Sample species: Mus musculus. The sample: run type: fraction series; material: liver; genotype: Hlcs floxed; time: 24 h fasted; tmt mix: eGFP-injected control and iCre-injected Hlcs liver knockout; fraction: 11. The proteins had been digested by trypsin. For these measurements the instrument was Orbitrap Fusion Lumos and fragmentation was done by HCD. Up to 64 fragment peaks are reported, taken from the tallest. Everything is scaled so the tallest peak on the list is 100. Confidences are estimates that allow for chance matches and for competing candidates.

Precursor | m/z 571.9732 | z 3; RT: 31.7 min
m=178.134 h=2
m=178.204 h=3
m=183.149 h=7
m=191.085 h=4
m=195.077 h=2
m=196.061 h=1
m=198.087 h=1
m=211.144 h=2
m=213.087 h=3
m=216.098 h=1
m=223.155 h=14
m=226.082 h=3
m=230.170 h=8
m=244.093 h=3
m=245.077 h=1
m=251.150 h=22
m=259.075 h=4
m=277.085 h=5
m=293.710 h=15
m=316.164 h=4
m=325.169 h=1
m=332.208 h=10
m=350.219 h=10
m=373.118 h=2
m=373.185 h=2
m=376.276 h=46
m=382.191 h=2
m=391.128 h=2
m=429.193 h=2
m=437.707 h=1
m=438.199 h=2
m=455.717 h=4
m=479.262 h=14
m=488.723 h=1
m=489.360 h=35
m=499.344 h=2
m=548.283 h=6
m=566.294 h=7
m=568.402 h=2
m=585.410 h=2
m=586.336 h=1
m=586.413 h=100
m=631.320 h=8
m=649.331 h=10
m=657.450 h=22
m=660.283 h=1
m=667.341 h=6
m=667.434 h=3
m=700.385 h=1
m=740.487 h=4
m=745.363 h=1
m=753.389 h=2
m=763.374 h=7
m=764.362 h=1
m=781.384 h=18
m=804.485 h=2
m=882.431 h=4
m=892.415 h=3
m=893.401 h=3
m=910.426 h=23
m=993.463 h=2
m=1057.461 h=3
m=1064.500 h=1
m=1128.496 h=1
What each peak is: 376.276 [y1 +K[TMT6plex]], 489.360 [y2 +L], 586.413 [y3 +P], 293.710 [y3^2], 657.450 [y4 +A], 804.485 [y5 +M[Oxidation]], 251.150 [b2 +HL], 350.219 [b3 +V], 479.262 [b4 +E], 566.294 [b5 +S], 667.341 [b6 +T], 781.384 [b7 +N], 910.426 [b8 +E], 455.717 [b8^2], 1057.461 [b9 +M[Oxidation]], 1128.496 [b10 +A], 568.402 [y3-H2O], 740.487 [y5-CH4SO], 332.208 [b3-H2O], 548.283 [b5-H2O], 649.331 [b6-H2O], 325.169 [b6-H2O^2], 763.374 [b7-H2O], 764.362 [b7-NH3], 382.191 [b7-H2O^2], 892.415 [b8-H2O], 893.401 [b8-NH3], 993.463 [b9-CH4SO], 1064.500 [b10-CH4SO], 223.155 [a2], 753.389 [a7], 882.431 [a8], 183.149 [int PL-CO], 198.087 [int TN-H2O], 211.144 [int PL], 216.098 [int TN], 226.082 [int NE-H2O], 244.093 [int NE], 259.075 [int EM[Oxidation]-H2O], 277.085 [int EM[Oxidation]], 373.118 [int NEM[Oxidation]-H2O], 391.128 [int NEM[Oxidation]], 230.170 [cleaved tag]
Top candidate: HLVESTNEM[Oxidation]APLK[TMT6plex]
Confidence: secure
Also possible: none in contention
Calculated monoisotopic mass: 1712.8970 Da; Mass error: +0.4 ppm; Protein match: UDP-glucose:glycoprotein glucosyltransferase 1 (Uggt1, Q6P5E4); Position in protein: 307-319; Residues whose order the peaks leave open: H1-L2